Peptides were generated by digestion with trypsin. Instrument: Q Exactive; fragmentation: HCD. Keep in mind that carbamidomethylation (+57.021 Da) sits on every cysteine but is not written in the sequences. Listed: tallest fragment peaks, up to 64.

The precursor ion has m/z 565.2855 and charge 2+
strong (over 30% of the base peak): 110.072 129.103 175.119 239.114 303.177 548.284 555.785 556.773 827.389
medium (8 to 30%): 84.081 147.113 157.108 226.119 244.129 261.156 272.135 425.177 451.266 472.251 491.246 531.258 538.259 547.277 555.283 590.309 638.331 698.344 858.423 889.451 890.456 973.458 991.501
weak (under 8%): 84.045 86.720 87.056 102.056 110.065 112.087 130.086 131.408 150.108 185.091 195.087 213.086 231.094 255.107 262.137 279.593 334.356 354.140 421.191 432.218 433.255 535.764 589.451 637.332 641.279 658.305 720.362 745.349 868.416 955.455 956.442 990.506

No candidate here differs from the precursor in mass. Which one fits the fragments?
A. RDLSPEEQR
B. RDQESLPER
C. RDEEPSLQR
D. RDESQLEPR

Best fit: A

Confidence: confident, 99%
Annotation: imm E-H2O = 84.045, imm E = 102.056, imm R-NH3 = 112.087, y1-H2O = 157.108, y1 = 175.119, b2-NH3 = 255.107, b2 = 272.135, y2 = 303.177, y3 = 432.218, b4 = 472.251, parent-NH3++ = 556.773, y5-NH3 = 641.279, y5 = 658.305, b6 = 698.344, y6 = 745.349, b7 = 827.389, y7 = 858.423, b8 = 955.455, y8-NH3 = 956.442, y8 = 973.458
Probably mixed in: HTDAIVTENK (2+, m/z 564.29): y1 = 147.113, b2 = 239.114, y2 = 261.156, b3 = 354.140, b4 = 425.177, y4 = 491.246, b5 = 538.259, y5 = 590.309, b6 = 637.332, y9 = 990.506